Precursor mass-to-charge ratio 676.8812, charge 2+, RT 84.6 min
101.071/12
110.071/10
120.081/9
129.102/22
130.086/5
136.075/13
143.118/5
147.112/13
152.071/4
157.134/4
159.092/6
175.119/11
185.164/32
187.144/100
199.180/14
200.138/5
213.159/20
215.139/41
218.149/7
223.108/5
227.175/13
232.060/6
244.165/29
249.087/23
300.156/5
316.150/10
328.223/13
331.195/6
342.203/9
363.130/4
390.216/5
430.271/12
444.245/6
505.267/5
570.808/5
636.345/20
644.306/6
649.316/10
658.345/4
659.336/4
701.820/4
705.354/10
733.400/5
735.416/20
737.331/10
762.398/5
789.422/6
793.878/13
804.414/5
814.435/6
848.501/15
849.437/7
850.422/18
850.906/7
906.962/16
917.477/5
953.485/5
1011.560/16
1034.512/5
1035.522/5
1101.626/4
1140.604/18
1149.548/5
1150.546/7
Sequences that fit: {"LVEYLVGEFKR": 0.99}
Monoisotopic mass: 1351.7500 Da
Precursor error: -1.6 ppm
Measured neutral mass: 1351.748 Da
Residues whose order the peaks leave open: L1-V2, G7-K10
Fragment assignments: 185.16 [a2] | 213.16 [b2] | 636.35 [y5] | 735.42 [y6] | 1140.60 [y9] | 1011.56 [y8] | 848.50 [y7] | 136.08 [imm Y] | 175.12 [y1] | 342.20 [b3] | 120.08 [imm F] | 505.27 [b4] | 570.81 [y9++]
Probable co-eluting peptide: TILLLADHDNASLSDQTAK (3+), giving 147.11 [y1] | 215.14 [b2] | 218.15 [y2] | 328.22 [b3] | 649.32 [y6] | 762.40 [y7] | 849.44 [y8] | 1034.51 [y10]

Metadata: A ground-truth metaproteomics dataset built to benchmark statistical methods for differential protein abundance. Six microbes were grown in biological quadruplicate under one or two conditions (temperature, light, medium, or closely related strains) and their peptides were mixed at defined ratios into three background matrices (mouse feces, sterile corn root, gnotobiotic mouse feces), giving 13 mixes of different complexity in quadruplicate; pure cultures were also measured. Enzyme used for proteolysis: trypsin. Instrument: Orbitrap Exploris 480, HCD.